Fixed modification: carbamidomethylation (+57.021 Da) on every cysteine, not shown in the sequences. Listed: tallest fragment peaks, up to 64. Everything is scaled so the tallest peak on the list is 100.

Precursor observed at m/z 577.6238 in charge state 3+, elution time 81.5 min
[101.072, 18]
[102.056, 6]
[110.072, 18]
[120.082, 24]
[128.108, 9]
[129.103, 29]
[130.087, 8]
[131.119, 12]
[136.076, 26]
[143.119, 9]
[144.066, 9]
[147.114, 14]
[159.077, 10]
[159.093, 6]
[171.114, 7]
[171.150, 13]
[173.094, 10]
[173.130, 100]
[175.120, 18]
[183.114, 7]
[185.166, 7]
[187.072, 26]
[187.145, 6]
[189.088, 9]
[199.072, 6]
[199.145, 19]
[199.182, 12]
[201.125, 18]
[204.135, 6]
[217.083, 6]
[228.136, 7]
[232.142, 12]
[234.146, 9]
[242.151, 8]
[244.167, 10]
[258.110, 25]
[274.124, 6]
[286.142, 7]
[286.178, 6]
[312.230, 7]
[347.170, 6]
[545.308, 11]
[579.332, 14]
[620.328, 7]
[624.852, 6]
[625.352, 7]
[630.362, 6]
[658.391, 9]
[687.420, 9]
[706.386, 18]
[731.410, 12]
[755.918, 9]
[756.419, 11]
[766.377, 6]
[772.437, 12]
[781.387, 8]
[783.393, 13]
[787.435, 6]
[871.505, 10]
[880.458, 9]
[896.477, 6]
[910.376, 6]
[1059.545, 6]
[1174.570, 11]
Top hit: TVGEAVDYIYKEESK [secure]
Calculated monoisotopic mass: 1729.8410 Da
Error: +4.9 ppm
Cleavages seen: 8 of 14
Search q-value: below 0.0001
Protein: Acyl carrier protein (ACP12, Q5AHH7)
Residues: 96-110
Organism: Candida albicans
Order taken from the database: T1-V2, G3-V6, K11-E13
Peak identities:
[101.072, 18] <?>
[102.056, 6] <Imm-E>
[110.072, 18] <?>
[120.082, 24] <?>
[128.108, 9] <?>
[129.103, 29] <y1-H2O>
[130.087, 8] <y1-NH3>
[131.119, 12] <?>
[136.076, 26] <Imm-Y>
[143.119, 9] <?>
[144.066, 9] <?>
[147.114, 14] <y1>
[159.077, 10] <?>
[159.093, 6] <?>
[171.114, 7] <?>
[171.150, 13] <?>
[173.094, 10] <y3-H2O 2+>
[173.130, 100] <a2>
[175.120, 18] <?>
[183.114, 7] <b2-H2O>
[185.166, 7] <?>
[187.072, 26] <?>
[187.145, 6] <?>
[189.088, 9] <?>
[199.072, 6] <?>
[199.145, 19] <?>
[199.182, 12] <?>
[201.125, 18] <b2>
[204.135, 6] <?>
[217.083, 6] <?>
[228.136, 7] <?>
[232.142, 12] <?>
[234.146, 9] <y2>
[242.151, 8] <?>
[244.167, 10] <?>
[258.110, 25] <internal-GEA>
[274.124, 6] <?>
[286.142, 7] <internal-VGE>
[286.178, 6] <?>
[312.230, 7] <?>
[347.170, 6] <?>
[545.308, 11] <?>
[579.332, 14] <?>
[620.328, 7] <y5>
[624.852, 6] <?>
[625.352, 7] <?>
[630.362, 6] <?>
[658.391, 9] <?>
[687.420, 9] <?>
[706.386, 18] <?>
[731.410, 12] <?>
[755.918, 9] <?>
[756.419, 11] <?>
[766.377, 6] <?>
[772.437, 12] <?>
[781.387, 8] <?>
[783.393, 13] <y6>
[787.435, 6] <?>
[871.505, 10] <?>
[880.458, 9] <?>
[896.477, 6] <y7>
[910.376, 6] <?>
[1059.545, 6] <y8>
[1174.570, 11] <y9>

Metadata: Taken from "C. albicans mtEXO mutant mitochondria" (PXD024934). The sample analysed here came from Candida albicans. Conditions of this sample: material: isolated mitochondria; extract: FASP trypsin digest. Proteins were subjected to digestion with trypsin. Precursors were fragmented using HCD; instrument: LTQ Orbitrap Elite.